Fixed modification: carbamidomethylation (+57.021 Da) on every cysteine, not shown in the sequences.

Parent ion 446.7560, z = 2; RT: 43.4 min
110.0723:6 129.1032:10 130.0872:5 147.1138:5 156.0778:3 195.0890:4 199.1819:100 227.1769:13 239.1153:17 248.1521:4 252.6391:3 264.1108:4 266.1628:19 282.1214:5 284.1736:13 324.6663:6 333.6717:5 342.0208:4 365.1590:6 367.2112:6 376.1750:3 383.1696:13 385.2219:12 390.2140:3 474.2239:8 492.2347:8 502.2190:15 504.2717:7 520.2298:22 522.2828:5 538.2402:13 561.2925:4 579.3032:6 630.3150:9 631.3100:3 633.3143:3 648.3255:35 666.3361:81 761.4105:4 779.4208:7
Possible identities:
1. LISGHTHK | 0.99
Mods: none
Chemical formula: C39H65N13O11
Calculated mass: 891.4926 Da
Precursor error: +5.4 ppm
Intensity explained: 80%
Bond coverage: 7 of 7
Protein match: Vacuolar protein sorting-associated protein 29 (VPS29, Q9UBQ0)
Neutral mass: 891.497 Da
Fragment annotation:
* 147.1138 = y1
* 284.1736 = y2
* 385.2219 = y3
* 522.2828 = y4
* 579.3032 = y5
* 666.3361 = y6
* 333.6717 = y6^2
* 779.4208 = y7
* 390.2140 = y7^2
* 227.1769 = b2
* 129.1032 = y1-H2O
* 130.0872 = y1-NH3
* 266.1628 = y2-H2O
* 367.2112 = y3-H2O
* 504.2717 = y4-H2O
* 252.6391 = y4-H2O^2
* 561.2925 = y5-H2O
* 648.3255 = y6-H2O
* 324.6663 = y6-H2O^2
* 761.4105 = y7-H2O
* 199.1819 = a2
* 195.0890 = GH internal
* 239.1153 = HT internal
* 264.1108 = SGH-H2O internal
* 282.1214 = SGH internal
* 376.1750 = HTH internal
* 383.1696 = SGHT internal
* 110.0723 = immonium H

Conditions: Origin (species): Homo sapiens. Which fragmentation method? HCD.